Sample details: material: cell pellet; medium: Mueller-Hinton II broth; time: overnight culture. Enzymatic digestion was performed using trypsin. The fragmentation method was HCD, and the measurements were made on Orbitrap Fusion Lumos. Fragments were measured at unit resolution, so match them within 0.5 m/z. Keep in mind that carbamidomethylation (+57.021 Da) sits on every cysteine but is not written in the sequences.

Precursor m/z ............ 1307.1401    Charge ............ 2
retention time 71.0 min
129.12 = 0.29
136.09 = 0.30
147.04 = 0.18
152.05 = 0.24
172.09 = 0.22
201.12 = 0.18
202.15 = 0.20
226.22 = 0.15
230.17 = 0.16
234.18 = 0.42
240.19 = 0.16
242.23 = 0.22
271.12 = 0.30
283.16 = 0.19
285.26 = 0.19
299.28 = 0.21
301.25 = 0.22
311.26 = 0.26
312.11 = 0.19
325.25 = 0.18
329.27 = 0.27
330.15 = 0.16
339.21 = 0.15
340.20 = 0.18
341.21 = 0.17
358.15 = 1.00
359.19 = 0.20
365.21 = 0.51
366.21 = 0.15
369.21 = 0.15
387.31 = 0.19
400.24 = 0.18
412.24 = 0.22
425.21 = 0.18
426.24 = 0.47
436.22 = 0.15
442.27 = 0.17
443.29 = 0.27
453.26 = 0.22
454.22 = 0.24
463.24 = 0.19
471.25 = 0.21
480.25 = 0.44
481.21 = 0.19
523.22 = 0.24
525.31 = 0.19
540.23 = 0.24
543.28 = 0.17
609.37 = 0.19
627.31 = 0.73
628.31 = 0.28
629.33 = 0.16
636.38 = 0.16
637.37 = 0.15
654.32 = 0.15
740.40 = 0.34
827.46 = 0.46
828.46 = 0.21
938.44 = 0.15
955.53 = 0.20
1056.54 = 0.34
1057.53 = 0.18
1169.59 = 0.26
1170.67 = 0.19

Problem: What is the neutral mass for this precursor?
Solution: Neutral mass: 2612.266 Da; formula: (m/z − 1.00728) × 2.

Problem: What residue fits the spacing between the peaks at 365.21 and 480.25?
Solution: Observed difference: 115.04. Matching residue: aspartate (D). Residue mass: 115.03.

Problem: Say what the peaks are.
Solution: y1-H2O 129.12; y1 147.04; y2 234.18; b3-H2O 283.16; b3 301.25; b4-H2O 340.20; b4 358.15; b4 M+1 359.19; y3 365.21; y3 M+1 366.21; a5 443.29; b5-H2O 453.26; b5-NH3 454.22; y4-NH3 463.24; b5 471.25; y4 480.25; y4 M+1 481.21; y5 627.31; y5 M+1 628.31; b7-H2O 654.32; y6 740.40; y7 827.46; y8-NH3 938.44; y8 955.53; y9 1056.54; y9 M+1 1057.53; y10 1169.59; y10 M+1 1170.67

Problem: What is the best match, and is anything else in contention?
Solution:
- DANGINSNATSASLQLTQSIFDMSK, 90%

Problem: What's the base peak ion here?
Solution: It is b4 at m/z 358.15: the first 4 residues (DANG), charge 1+.

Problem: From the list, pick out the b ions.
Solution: b3, b4 and b5.